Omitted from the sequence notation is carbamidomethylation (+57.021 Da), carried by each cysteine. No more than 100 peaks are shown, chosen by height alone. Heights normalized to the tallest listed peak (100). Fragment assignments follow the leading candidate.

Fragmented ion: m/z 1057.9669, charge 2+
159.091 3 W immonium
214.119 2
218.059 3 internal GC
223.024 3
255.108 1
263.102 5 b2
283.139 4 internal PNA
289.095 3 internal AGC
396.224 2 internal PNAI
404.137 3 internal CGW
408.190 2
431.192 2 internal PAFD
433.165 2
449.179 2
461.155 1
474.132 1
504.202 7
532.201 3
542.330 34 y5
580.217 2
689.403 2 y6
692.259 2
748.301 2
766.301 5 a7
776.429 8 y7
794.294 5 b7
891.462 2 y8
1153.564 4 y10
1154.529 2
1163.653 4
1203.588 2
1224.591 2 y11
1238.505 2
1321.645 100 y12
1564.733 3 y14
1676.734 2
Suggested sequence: FDAGCGWPAFDDSFPNAIK (confidence 0.99)
PTMs: only the fixed ones; Molecular formula: C97H131N23O29S; Theoretical neutral mass: 2113.9204 Da; Error: -0.5 ppm; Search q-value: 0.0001; Source protein: Methionine sulfoxide reductase B (msrB2, A0A060HHJ0); Residues: 68-86; Precursor neutral mass: 2113.919 Da; Stretches of unproven order: F1-D2, A3-C5, G6-W7, F10-D11, P15-K19

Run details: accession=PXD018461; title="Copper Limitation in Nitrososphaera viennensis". Species sampled: Nitrososphaera viennensis EN76. Experimental condition: strain: EN76; material: cells; treatment: copper limitation (TETA chelator); time: 13 days; extract: TRIzol protein extract. The peptides result from digestion with trypsin. These spectra were measured on Q Exactive Plus. Note that fragments of known charge are reported as if singly charged.